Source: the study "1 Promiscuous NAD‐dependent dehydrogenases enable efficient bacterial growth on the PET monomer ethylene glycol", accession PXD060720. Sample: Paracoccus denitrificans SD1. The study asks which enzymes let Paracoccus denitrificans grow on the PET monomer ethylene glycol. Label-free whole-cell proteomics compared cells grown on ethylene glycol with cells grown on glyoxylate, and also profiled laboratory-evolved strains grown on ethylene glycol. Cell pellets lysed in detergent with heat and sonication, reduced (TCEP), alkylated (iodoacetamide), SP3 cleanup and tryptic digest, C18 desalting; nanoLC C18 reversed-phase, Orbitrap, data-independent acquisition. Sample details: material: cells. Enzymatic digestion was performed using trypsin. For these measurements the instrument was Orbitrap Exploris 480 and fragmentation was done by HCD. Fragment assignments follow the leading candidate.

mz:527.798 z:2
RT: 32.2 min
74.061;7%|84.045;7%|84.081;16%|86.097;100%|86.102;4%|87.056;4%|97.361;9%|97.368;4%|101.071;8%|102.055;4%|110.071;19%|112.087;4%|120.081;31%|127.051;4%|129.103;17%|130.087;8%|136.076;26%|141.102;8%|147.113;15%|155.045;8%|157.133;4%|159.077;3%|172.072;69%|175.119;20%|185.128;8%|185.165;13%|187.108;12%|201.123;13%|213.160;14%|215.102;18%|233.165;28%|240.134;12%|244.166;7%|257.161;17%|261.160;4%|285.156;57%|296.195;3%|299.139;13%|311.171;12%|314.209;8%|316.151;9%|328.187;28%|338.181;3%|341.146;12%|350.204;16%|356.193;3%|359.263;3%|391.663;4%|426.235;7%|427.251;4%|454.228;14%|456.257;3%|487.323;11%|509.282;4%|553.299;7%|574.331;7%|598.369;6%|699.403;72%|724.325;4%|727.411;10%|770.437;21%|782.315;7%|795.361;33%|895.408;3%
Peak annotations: 84.081 Imm-K-NH3 | 86.097 Imm-L/I | 87.056 Imm-N | 129.103 y1-H2O+ | 130.087 y1-NH3+ | 147.113 y1+ | 155.045 b2-NH3+ | 157.133 LA-CO internal | 172.072 b2+ | 185.128 LA internal | 185.165 IV-CO internal | 213.160 IV internal | 244.166 y5++ | 257.161 a3+ | 285.156 b3+ | 338.181 b4-H2O+ | 341.146 APDG internal | 350.204 y7++ | 356.193 b4+ | 359.263 y3+ | 454.228 PDGAI internal | 487.323 y5+ | 553.299 PDGAIV internal | 699.403 y7+ | 770.437 y8+
Peptide: GNLAPDGAIVK
Reliability: almost certain, 99%
Modified residues: none; Cleavages seen: 6 of 10; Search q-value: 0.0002; Protein match: Dihydroxy-acid dehydratase (ilvD, A1B3I2); Residues: 389-399; Organism: Paracoccus denitrificans; Precursor neutral mass: 1053.581 Da; Order not fixed by the main ion series: G1-N2, P5-D6, G7-A8, I9-V10